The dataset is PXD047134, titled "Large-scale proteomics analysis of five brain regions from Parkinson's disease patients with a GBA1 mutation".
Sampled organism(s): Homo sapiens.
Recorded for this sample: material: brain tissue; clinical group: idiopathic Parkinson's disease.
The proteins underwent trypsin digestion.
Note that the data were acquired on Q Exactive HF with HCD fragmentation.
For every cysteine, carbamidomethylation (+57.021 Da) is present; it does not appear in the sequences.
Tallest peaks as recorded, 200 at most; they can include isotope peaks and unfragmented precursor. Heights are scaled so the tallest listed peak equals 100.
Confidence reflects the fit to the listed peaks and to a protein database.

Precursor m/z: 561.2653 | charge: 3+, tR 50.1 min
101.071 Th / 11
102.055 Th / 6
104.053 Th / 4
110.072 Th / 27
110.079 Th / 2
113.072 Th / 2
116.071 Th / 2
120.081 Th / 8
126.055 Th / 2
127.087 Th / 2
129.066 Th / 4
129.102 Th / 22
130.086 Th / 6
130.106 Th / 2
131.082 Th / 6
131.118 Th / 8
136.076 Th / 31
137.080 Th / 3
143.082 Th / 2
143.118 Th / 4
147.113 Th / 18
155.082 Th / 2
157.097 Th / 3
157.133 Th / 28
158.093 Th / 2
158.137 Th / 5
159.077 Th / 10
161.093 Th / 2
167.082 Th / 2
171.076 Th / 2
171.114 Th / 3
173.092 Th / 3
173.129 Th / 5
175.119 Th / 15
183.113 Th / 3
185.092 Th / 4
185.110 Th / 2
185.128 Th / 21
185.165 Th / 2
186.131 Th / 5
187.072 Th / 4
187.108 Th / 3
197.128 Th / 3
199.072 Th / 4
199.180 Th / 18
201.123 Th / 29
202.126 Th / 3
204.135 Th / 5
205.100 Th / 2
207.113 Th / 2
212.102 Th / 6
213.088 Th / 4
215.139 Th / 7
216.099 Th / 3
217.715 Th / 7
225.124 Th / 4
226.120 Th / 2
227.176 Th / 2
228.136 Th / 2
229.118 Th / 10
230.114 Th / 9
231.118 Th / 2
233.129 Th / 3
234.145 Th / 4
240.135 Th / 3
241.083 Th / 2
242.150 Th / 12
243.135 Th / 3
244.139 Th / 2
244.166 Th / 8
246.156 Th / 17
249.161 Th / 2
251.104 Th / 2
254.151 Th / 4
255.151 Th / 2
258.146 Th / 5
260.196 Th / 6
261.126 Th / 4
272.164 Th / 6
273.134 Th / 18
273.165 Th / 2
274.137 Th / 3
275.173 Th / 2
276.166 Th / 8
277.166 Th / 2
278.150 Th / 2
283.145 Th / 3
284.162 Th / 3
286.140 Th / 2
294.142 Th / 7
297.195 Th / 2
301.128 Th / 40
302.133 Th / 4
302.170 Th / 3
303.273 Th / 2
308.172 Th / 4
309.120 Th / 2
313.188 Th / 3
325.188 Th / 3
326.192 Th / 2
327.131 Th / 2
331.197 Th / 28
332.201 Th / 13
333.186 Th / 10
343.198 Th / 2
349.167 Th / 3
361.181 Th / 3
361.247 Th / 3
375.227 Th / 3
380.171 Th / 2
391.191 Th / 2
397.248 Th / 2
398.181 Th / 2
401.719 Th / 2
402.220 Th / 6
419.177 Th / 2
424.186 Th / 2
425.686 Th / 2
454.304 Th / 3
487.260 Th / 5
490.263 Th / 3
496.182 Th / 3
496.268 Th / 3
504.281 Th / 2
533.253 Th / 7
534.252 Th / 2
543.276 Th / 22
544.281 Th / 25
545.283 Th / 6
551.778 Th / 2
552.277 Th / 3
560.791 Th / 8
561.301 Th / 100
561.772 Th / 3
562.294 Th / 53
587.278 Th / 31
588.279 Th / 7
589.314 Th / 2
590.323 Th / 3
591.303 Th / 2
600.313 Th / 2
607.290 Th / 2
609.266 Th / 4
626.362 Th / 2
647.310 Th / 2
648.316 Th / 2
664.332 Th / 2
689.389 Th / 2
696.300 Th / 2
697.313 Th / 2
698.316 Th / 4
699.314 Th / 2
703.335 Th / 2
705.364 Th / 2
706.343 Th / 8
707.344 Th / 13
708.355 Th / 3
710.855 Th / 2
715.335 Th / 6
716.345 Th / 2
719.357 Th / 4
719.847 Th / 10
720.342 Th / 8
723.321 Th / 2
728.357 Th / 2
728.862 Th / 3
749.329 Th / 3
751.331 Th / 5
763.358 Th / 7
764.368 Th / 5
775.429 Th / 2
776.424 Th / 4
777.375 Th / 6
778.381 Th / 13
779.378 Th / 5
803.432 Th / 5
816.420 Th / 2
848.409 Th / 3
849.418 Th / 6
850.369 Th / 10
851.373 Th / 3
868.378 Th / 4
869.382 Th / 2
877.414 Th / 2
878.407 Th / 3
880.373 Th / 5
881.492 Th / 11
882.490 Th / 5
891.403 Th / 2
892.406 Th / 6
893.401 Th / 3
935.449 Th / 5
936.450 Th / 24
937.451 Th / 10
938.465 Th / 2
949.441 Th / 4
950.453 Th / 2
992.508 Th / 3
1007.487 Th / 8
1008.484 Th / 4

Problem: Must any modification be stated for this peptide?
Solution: No, nothing to report.

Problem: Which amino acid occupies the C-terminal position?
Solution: Arginine, written R.

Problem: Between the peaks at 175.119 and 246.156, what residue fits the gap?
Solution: A difference of 71.037 is observed; it matches alanine (A), residue mass 71.037.

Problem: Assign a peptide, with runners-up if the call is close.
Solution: {"NEHDISATVQPEDAR": "99%"}

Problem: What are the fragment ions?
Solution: imm(Q) 101.071 | imm(E) 102.055 | imm(H) 110.072 | y1-NH3 158.093 | y1 175.119 | a2 216.099 | y2 246.156 | y5++ 294.142 | y6-H2O++ 349.167 | y3 361.181 | b8-H2O++ 425.686 | b4 496.182 | y5 587.278 | y5 isotope 588.279 | b5 609.266 | b6 696.300 | y6-NH3 698.316 | y6-NH3 isotope 699.314 | y6 715.335 | y6 isotope 716.345 | y13++ 719.847 | b8-H2O 850.369 | b8-H2O isotope 851.373 | b8 868.378 | b8 isotope 869.382 | b9-H2O 949.441 | b9-H2O isotope 950.453
Apparently also in the isolation window: LASAAYPDPSK [z=2] - y1 147.113 | b2 185.128 | y2 234.145 | y3 331.197 | b4 343.198 | y5 543.276 | y6 706.343 | y7 777.375 | y8 848.409 | y9 935.449